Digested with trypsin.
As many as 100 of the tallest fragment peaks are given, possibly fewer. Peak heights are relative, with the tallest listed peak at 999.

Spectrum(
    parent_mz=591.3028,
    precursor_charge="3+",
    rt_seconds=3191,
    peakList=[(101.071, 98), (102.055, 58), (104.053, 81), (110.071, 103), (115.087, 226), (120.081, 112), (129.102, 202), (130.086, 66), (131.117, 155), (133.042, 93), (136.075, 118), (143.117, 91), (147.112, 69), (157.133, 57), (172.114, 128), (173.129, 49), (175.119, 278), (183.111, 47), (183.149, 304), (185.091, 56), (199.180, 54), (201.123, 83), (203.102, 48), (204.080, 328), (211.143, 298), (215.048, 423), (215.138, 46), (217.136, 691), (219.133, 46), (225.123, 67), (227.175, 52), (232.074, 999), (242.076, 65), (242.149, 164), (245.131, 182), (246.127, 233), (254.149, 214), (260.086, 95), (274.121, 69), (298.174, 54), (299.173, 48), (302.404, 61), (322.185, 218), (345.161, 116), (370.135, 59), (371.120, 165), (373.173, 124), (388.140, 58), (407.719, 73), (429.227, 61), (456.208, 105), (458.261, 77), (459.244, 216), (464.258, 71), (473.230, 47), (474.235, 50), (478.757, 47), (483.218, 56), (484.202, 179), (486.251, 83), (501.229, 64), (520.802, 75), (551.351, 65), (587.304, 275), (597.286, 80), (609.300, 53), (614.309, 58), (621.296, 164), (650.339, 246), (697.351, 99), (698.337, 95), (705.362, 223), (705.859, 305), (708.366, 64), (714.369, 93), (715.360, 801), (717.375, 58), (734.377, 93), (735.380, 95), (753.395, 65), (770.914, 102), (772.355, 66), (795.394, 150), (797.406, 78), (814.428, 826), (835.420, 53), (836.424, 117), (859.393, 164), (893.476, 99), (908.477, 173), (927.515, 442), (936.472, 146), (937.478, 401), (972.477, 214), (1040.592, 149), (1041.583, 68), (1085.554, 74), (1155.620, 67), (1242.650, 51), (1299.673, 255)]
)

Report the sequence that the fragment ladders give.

The precursor at m/z 591.3028, charge 3+, has a neutral mass of 1770.887 Da.

From a start of water plus a proton (19.018), the y ions read from the C-terminal end:
y1 175.119: +156.101 = R
y2 322.185: +147.066 = F
y3 459.244: +137.059 = H
y4 587.304: +128.060 = Q
y5 715.360: +128.056 = Q
y6 814.428: +99.068 = V
y7 927.515: +113.087 = L/I
y8 1040.592: +113.077 = L/I
y9 1155.620: +115.028 = D
y10 1242.650: +87.030 = S
y11 1299.673: +57.023 = G
From the end of the y ladder to the whole peptide (MH+): 472.22 = an unassigned stretch

Reading the b ions from the N-terminus, with a proton (1.007) as the start:
b2 232.074: +231.067 = a gap that may be A + C(+57.02) (this step gives no order)
b3 345.161: +113.087 = L/I

Given the precursor mass, the b ion at 345.161 and the y ion at 1299.673 break bonds that are 128.07 apart: Q

From these steps alone: [231.067 Da]LQGSDLLVQQHFR. I and L are not distinguished.

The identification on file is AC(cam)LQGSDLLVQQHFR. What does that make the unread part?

231.067 Da is AC(cam), whose residues add up to 231.068.
The peptide's calculated mass is 1770.884 Da.

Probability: 0.99
Marked peaks: 232.074: b2 | 814.428: y6 | 715.360: y5 | 927.515: y7 | 204.080: a2 | 705.859: y12-NH3(2+) | 175.119: y1 | 587.304: y4 | 1299.673: y11 | 650.339: y11(2+) | 246.127: int C(cam)L-CO | 705.362: y12-H2O(2+) | 322.185: y2 | 459.244: y3 | 242.149: int LQ | 1040.592: y8 | 373.173: int GSDL | 345.161: b3 | 120.081: immonium F | 110.071: immonium H | 770.914: y13(2+) | 101.071: immonium Q | 260.086: int GSD | 698.337: y5-NH3 | 133.042: immonium C(cam) | 714.369: y12(2+) | 797.406: y6-NH3 | 520.802: y8(2+) | 407.719: y6(2+) | 464.258: y7(2+) | 274.121: int C(cam)L | 1041.583: y8 iso1 | 1155.620: y9 | 242.076: int GSD-H2O | 429.227: int SDLL | 388.140: int QGSD | 199.180: int LL-CO | 227.175: int LL | 1242.650: y10 | 299.173: int LQG